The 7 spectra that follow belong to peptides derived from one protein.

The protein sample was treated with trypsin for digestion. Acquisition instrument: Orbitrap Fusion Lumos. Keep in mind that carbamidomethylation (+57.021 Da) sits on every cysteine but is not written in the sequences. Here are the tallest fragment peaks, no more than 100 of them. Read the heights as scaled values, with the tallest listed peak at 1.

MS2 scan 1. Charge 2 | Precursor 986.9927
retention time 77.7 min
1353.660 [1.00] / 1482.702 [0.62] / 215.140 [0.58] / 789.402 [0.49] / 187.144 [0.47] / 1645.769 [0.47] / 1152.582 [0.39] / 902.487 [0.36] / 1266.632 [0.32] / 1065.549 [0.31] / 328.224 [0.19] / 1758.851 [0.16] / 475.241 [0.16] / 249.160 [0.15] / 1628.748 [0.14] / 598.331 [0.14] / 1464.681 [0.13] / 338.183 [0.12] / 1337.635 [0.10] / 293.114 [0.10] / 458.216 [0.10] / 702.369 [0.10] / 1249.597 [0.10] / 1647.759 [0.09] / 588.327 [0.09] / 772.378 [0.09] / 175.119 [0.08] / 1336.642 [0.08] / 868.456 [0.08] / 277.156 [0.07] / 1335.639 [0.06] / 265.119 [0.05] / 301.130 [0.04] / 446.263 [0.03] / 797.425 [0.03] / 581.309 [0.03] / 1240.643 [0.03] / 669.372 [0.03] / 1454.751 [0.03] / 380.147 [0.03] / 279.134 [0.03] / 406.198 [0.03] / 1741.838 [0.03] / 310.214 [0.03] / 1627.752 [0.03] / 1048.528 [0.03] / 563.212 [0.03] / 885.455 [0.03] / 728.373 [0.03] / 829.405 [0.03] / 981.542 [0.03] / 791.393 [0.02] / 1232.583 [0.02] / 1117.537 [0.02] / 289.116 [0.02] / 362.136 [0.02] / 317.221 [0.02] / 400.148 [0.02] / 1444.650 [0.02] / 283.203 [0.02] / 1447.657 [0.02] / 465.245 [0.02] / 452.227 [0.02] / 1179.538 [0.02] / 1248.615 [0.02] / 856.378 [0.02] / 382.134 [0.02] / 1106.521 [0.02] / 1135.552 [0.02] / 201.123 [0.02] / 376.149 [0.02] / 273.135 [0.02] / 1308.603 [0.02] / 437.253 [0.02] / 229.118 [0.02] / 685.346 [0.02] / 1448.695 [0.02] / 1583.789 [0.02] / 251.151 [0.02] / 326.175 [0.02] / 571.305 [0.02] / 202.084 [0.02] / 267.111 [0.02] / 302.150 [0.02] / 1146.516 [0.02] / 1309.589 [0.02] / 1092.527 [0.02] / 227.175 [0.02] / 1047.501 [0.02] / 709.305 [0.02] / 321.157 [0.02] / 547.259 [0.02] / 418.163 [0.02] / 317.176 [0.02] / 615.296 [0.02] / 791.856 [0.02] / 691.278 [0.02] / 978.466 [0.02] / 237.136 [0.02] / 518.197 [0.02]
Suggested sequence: TLLYESNSYISNLHYR (almost certain, 99%)
Fragment assignments:
ion	m/z
y11	1353.660
y12	1482.702
b2	215.140
y6	789.402
a2	187.144
y13	1645.769
y9	1152.582
y7	902.487
y10	1266.632
y8	1065.549
b3	328.224
y14	1758.851
y3	475.241
int LY-CO	249.160
y13-NH3	1628.748
y12-H2O	1464.681
y2	338.183
y11-NH3+i	1337.635
int YE	293.114
y3-NH3	458.216
y5	702.369
y10-NH3	1249.597
y4	588.327
y6-NH3	772.378
y1	175.119
y11-NH3	1336.642
int LY	277.156
y11-H2O	1335.639
int YE-CO	265.119
int HY	301.130
int YES	380.147
int LYE	406.198
y14-NH3	1741.838
b3-H2O	310.214
y13-H2O	1627.752
y8-NH3	1048.528
y7-NH3	885.455
int SNS	289.116
int YES-H2O	362.136
int SNLH	452.227
y10-H2O	1248.615
y9-NH3	1135.552
int IS	201.123
int HY-CO	273.135
y5-NH3	685.346
int LH	251.151
y4-NH3	571.305
int SN	202.084
int LL	227.175
y2-NH3	321.157

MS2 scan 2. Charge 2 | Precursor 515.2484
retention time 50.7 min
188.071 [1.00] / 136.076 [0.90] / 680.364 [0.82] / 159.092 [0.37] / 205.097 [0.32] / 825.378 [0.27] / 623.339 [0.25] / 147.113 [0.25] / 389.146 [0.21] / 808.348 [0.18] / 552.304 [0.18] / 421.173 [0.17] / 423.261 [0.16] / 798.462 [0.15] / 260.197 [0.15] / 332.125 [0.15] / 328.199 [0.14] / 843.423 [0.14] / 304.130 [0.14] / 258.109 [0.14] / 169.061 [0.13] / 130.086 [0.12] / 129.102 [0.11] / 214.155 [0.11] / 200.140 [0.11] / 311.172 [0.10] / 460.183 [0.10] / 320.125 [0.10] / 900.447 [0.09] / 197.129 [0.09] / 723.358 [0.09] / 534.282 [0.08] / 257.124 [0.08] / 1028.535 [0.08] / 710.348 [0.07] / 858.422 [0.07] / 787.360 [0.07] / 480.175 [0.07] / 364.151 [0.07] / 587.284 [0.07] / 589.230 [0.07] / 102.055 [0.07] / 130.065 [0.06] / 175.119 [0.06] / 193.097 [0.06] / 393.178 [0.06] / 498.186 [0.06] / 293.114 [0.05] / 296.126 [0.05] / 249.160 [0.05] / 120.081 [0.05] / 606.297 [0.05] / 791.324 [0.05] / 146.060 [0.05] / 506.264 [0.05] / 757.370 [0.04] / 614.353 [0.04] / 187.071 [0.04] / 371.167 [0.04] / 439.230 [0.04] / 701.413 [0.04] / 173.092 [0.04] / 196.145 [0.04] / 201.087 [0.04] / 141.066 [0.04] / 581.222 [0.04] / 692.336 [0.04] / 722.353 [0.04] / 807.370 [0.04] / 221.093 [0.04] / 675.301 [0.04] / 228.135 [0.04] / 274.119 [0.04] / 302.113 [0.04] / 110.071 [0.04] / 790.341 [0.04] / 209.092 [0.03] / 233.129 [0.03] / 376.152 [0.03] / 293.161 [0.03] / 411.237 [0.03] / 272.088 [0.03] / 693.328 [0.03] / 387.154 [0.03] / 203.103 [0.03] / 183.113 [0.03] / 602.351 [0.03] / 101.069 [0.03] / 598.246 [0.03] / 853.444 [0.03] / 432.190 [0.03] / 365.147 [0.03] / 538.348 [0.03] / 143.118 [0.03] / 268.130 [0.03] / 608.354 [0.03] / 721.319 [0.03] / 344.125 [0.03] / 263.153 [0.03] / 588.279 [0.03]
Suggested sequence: EGYGAEYIK (almost certain, 99%)
Fragment assignments:
ion	m/z
immonium Y	136.076
y6	680.364
y5	623.339
y1	147.113
b4-H2O	389.146
y4	552.304
int YGAE	421.173
y3	423.261
y2	260.197
b3-H2O	332.125
y7	843.423
int GAE	258.109
b2-H2O	169.061
y1-NH3	130.086
y1-H2O	129.102
b5-H2O	460.183
y8	900.447
int AEY	364.151
b6-H2O	589.230
a1	102.055
b2	187.071

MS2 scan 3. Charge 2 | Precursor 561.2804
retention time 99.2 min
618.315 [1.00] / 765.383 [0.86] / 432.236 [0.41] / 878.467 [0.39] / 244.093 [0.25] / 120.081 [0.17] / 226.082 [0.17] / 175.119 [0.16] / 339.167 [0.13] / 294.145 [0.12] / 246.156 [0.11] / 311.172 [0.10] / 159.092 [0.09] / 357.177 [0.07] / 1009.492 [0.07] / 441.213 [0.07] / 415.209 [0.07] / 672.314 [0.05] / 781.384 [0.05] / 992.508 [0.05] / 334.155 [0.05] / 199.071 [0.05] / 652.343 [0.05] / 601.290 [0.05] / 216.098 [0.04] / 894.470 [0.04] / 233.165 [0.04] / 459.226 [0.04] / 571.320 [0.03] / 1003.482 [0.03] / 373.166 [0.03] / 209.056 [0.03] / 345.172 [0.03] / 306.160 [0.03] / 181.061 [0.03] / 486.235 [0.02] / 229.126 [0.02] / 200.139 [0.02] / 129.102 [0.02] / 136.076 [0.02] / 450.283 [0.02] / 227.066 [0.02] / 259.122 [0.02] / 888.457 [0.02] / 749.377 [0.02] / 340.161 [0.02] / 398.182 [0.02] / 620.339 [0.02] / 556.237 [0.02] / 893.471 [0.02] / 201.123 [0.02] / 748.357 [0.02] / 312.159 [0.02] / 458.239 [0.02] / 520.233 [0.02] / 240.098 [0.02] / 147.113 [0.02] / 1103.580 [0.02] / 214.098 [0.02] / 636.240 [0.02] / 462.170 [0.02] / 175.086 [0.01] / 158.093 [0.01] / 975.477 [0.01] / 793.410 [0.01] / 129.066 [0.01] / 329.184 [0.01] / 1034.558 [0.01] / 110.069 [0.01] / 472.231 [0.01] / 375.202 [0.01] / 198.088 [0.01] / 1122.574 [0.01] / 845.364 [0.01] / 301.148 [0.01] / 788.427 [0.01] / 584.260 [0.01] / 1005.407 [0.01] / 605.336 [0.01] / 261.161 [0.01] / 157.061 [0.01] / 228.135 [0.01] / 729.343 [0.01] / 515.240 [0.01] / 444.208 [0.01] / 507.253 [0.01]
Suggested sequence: ENLFWWAR (almost certain, 99%)
Fragment assignments:
ion	m/z
y4	618.315
y5	765.383
y3	432.236
y6	878.467
b2	244.093
immonium F	120.081
b2-H2O	226.082
y1	175.119
b3-H2O	339.167
y2	246.156
immonium W	159.092
b3	357.177
y3-NH3	415.209
b5-H2O	672.314
y7	992.508
int FW	334.155
y4-NH3	601.290
a2	216.098
int LF-CO	233.165
int WW	373.166
int WW-CO	345.172
int FW-CO	306.160
b4-H2O	486.235
int NL-CO	200.139
b2-NH3	227.066
y5-NH3	748.357
int FWW	520.233
y1-NH3	158.093
y7-NH3	975.477
a3	329.184
int NLF	375.202
y4-NH3(2+)	301.148
int LF	261.161
int NL	228.135

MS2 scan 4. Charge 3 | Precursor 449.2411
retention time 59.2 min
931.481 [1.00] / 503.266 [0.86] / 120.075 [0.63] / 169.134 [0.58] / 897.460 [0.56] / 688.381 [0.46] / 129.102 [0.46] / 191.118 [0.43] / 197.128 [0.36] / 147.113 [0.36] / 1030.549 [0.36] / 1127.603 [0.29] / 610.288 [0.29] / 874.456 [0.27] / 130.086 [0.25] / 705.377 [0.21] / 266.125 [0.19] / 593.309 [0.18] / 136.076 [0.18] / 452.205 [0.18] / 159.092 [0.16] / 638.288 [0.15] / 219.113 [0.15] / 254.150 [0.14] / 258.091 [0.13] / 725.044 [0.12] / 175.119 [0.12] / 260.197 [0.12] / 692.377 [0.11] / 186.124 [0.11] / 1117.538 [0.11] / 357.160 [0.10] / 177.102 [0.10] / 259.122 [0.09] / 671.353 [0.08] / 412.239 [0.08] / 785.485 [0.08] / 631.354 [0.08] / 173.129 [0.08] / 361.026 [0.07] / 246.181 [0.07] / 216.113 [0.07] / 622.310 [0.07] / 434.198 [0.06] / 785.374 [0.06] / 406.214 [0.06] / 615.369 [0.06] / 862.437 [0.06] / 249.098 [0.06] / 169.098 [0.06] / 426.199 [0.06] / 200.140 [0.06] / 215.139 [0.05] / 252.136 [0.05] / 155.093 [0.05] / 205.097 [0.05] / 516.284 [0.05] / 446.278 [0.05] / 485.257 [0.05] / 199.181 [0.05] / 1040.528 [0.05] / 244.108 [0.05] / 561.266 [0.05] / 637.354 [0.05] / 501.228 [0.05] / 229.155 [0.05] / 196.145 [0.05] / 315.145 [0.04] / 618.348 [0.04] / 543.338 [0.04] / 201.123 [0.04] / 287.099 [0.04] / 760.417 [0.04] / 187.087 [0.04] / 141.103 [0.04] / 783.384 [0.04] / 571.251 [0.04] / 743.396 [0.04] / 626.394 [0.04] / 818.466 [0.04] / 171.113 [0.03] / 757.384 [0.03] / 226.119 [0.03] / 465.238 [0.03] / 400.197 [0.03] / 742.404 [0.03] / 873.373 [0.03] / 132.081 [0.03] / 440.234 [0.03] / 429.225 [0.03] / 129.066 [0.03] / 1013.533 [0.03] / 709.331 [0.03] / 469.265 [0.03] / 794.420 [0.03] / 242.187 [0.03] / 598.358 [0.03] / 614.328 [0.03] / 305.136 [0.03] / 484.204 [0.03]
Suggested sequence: FAPVGWGKPCVK (almost certain, 99%)
Fragment assignments:
ion	m/z
y8	931.481
y4	503.266
y6	688.381
y1-H2O	129.102
a2	191.118
y1	147.113
y9	1030.549
y10	1127.603
y7	874.456
y1-NH3	130.086
immonium W	159.092
b2	219.113
int PVG	254.150
int PCV	357.160
y6-NH3	671.353
y5	631.354
y2	246.181
y3	406.214
y4(2+)	252.136
y4-H2O	485.257
y2-NH3	229.155
int VGWG	400.197
y7-NH3(2+)	429.225
y9-NH3	1013.533
y5-NH3	614.328

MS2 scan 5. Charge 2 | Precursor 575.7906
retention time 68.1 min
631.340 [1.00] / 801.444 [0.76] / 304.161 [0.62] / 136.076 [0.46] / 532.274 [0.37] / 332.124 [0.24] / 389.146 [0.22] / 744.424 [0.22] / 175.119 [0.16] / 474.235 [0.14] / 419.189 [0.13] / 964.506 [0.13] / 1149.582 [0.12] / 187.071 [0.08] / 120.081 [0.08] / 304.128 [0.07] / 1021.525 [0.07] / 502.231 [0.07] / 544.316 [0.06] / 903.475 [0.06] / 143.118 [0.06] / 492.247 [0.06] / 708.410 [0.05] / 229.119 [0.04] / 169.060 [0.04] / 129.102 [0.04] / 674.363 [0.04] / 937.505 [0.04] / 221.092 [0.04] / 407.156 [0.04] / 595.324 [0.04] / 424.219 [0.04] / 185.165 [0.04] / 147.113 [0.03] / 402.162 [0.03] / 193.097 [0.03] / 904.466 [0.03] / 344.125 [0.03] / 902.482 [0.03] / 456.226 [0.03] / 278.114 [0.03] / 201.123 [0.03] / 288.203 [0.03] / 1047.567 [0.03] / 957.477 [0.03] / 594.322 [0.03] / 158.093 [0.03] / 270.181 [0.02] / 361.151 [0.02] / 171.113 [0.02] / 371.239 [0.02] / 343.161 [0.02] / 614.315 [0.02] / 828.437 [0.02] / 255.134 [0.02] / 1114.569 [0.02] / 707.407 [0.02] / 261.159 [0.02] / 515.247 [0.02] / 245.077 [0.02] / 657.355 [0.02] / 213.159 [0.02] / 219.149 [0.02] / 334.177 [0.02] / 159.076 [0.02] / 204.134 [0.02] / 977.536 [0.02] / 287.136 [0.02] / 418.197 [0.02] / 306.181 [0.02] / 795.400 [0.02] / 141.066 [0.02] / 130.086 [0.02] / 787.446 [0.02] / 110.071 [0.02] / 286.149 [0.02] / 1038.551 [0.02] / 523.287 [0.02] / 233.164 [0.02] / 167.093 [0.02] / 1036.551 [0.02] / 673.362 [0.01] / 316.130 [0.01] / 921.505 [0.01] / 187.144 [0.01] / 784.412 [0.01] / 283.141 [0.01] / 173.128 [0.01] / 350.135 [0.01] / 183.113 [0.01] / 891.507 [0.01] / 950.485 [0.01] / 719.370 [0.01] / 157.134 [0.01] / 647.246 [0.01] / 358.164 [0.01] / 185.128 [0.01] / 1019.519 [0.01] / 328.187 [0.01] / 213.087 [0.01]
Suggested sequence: EGYGIVLDER (almost certain, 99%)
Fragment assignments:
ion	m/z
y5	631.340
y7	801.444
y2	304.161
immonium Y	136.076
y4	532.274
b3-H2O	332.124
b4-H2O	389.146
y6	744.424
y1	175.119
y3	419.189
y8	964.506
b2	187.071
y9	1021.525
b5-H2O	502.231
int GI-CO	143.118
int LD	229.119
b2-H2O	169.060
int GY	221.092
b4	407.156
int IV-CO	185.165
y3-NH3	402.162
int GY-CO	193.097
int GYG	278.114
int LD-CO	201.123
y1-NH3	158.093
int GIV	270.181
int GI	171.113
y5-NH3	614.315
y4-NH3	515.247
int DE	245.077
int IV	213.159
int YGI	334.177
a2	159.076
y2-NH3	287.136
y2-H2O	286.149
y7-NH3	784.412
b3	350.135
int LDE	358.164
int VLD	328.187

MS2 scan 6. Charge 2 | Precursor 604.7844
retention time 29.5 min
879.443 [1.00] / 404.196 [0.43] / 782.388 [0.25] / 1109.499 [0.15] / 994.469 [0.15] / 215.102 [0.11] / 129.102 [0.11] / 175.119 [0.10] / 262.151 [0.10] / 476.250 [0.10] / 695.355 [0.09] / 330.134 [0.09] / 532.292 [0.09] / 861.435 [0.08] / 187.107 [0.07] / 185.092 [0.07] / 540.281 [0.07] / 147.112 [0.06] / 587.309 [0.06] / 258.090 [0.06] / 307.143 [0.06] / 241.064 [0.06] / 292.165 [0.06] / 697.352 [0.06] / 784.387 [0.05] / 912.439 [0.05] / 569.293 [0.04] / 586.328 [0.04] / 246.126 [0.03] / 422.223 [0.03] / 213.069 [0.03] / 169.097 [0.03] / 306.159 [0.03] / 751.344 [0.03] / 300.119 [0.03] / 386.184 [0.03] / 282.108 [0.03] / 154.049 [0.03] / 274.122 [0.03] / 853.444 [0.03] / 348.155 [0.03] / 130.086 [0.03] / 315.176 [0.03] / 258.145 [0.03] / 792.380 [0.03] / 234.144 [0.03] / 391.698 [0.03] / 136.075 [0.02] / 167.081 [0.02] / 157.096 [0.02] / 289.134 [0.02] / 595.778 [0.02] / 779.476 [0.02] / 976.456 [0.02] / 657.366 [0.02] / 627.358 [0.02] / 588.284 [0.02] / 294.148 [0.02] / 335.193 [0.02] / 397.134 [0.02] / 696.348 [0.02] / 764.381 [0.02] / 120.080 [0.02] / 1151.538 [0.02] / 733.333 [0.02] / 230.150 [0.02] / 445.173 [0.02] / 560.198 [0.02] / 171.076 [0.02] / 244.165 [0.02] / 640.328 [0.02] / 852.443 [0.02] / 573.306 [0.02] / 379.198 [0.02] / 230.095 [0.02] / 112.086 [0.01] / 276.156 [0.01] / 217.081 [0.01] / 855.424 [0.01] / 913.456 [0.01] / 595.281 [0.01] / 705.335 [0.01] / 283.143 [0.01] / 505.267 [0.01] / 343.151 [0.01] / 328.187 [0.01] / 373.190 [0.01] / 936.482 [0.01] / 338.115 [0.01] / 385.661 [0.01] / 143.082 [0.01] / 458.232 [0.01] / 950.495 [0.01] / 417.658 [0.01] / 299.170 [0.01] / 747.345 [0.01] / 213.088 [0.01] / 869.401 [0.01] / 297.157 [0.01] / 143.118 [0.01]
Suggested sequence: VDDPSYKPCK (almost certain, 99%)
Fragment assignments:
ion	m/z
y7	879.443
y3	404.196
y6	782.388
y9	1109.499
y8	994.469
b2	215.102
y1-H2O	129.102
int PSYK	476.250
y5	695.355
b3	330.134
y4	532.292
y7-H2O	861.435
a2	187.107
int PS	185.092
y1	147.112
int PC	258.090
y2	307.143
int YK	292.165
int DPS	300.119
y3-H2O	386.184
int DPS-H2O	282.108
int PSY	348.155
y1-NH3	130.086
y6(2+)	391.698
immonium Y	136.075
int PS-H2O	167.081
int PS-CO	157.096
y2-H2O	289.134
precursor-H2O(2+)	595.778
y8-H2O	976.456
y6-H2O	764.381
int PSYKPC	733.333
int PSYKP	573.306
int SYK	379.198
int PC-CO	230.095
int DP	213.088

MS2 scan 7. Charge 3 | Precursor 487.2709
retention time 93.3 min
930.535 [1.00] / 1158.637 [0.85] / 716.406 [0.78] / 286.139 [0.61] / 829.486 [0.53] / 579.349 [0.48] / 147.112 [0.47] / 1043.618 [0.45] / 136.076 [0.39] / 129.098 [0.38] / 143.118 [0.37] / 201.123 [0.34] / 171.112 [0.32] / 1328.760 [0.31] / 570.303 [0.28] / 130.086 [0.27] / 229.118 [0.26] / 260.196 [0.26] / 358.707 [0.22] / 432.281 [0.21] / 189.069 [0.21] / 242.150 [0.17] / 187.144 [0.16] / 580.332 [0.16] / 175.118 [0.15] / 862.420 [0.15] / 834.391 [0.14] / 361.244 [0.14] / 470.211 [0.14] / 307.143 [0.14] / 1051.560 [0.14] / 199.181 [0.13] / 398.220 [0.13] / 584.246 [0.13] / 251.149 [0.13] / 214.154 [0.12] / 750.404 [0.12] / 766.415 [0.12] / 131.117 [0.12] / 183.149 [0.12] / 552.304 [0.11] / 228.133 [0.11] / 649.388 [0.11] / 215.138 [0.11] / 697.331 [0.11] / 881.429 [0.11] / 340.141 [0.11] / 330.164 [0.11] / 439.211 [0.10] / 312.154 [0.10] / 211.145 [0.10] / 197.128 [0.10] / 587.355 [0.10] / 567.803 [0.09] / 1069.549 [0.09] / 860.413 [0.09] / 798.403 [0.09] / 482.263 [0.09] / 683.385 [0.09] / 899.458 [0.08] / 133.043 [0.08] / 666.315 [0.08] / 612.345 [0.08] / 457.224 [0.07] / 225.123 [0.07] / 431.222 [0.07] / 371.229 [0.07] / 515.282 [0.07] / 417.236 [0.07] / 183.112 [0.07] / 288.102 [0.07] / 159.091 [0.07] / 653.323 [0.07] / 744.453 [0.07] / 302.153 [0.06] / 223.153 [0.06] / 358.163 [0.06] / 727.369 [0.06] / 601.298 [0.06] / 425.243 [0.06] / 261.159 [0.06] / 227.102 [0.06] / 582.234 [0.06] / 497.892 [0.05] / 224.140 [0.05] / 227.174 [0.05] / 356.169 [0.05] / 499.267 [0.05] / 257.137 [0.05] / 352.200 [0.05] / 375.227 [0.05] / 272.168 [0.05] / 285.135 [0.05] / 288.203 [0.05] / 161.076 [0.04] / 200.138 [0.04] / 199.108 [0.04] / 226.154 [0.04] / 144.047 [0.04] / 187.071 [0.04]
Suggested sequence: MGLDLTLHFATLK (almost certain, 99%)
Fragment assignments:
ion	m/z
y8	930.535
y6	716.406
int GLD	286.139
y7	829.486
y5	579.349
y1	147.112
y9	1043.618
y12	1328.760
y1-NH3	130.086
y2	260.196
y6(2+)	358.707
y4	432.281
b2	189.069
y3	361.244
int LHF	398.220
int DLT	330.164
int DLT-H2O	312.154
b3	302.153
int HFA	356.169
int TLHF	499.267
int TLH	352.200
a2	161.076

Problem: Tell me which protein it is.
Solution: PLAT domain-containing protein (g.17164, A0A1B6EYU3, Cuerna arida).